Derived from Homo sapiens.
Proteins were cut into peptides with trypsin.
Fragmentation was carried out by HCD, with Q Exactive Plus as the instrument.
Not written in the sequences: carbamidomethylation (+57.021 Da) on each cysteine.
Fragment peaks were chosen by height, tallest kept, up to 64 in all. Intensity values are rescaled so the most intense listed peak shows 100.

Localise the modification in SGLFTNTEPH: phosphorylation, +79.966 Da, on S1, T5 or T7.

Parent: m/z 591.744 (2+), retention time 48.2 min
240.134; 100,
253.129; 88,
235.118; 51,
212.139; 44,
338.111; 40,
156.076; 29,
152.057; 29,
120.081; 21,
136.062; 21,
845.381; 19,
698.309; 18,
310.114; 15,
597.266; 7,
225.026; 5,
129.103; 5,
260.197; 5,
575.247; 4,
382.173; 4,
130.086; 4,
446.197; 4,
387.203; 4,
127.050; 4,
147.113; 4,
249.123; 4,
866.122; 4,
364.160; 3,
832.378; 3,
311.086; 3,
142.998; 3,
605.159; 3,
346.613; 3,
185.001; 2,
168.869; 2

S1 fits b3 at 338.111, y6 at 698.309 and y7 at 845.381; the alternative, T5, fails to. There is a fit between b3 at 338.111, y6 at 698.309 and y7 at 845.381 and S1, and none between b3 at 338.111, y6 at 698.309 and y7 at 845.381 and T7. The location is S1: S(ph)GLFTNTEPH.

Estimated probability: 99%
Peak labels: 156.076 -> y1; 253.129 -> y2; 382.173 -> y3; 597.266 -> y5; 698.309 -> y6; 845.381 -> y7; 225.026 -> b2; 338.111 -> b3; 235.118 -> y2-18; 364.160 -> y3-18; 127.050 -> b2-98; 240.134 -> b3-98; 387.203 -> b4-98; 832.378 -> b8-98; 310.114 -> a3; 249.123 -> FT internal; 120.081 -> imm F